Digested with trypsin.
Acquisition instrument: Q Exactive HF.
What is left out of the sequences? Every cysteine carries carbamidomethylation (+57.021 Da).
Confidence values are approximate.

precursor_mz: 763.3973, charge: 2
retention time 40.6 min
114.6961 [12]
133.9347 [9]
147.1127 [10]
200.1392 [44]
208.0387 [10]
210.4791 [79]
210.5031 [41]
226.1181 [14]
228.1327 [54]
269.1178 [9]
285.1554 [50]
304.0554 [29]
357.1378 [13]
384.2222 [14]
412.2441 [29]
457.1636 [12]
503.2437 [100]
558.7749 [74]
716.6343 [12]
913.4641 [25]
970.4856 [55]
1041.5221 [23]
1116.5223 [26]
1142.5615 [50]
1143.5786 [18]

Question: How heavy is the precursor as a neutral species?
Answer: Using (m/z − 1.00728) × 2, the mass is 1524.780 Da.

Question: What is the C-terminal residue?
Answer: Residue: lysine (K).

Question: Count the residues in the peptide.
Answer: Residue count: 16.

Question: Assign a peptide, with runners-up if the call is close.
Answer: NLGVTAGPEALPSGDK
Est. probability: 99%

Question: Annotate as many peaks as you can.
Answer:
* 503.2437 = y5
* 970.4856 = y10
* 228.1327 = b2
* 285.1554 = b3
* 1142.5615 = y12
* 200.1392 = a2
* 913.4641 = y9
* 1041.5221 = y11
* 384.2222 = b4
* 226.1181 = AGP internal
* 357.1378 = PSGD internal
* 147.1127 = y1

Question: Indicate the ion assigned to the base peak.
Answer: The peak at m/z 503.2437 belongs to y5, i.e. the last 5 residues (PSGDK), charge 1+.

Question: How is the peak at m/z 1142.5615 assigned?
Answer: You are looking at y12 at m/z 1142.5615, which corresponds to the last 12 residues (TAGPEALPSGDK), charge 1+.